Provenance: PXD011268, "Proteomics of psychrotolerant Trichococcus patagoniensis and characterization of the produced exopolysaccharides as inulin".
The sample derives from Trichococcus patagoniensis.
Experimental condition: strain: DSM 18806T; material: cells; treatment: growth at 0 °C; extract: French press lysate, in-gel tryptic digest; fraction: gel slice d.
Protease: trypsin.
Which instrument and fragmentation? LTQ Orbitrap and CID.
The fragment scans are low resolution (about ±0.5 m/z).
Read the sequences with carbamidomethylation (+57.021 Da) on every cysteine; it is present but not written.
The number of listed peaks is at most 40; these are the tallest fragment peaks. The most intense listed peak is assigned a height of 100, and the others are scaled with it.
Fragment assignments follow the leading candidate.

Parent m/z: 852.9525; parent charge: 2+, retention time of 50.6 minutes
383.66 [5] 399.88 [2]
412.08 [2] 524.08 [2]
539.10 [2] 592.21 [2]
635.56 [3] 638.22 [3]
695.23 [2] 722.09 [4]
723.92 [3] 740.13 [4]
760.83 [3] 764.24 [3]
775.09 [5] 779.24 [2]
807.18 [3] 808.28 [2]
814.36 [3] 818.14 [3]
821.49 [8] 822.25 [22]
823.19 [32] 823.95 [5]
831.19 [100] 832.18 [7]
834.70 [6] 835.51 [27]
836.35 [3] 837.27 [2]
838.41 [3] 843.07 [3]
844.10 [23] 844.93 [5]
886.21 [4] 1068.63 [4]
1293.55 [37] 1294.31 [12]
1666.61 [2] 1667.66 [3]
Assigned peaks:
1293.55	y11
823.19	y7
844.10	precursor-H2O++
760.83	y13++
638.22	b6
Sequences that fit:
1) AINLPEPFFFEAGPR (prob. 0.90)
Mass error: +13.7 ppm | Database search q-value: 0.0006 | Source protein: Carboxylesterase (C8U37_105170, A0A2T5IN70) | Observed mass: 1703.890 Da | Order not shown by the fragments: A1-I2, N3-L4, P5-E6, P7-F8, F9-R15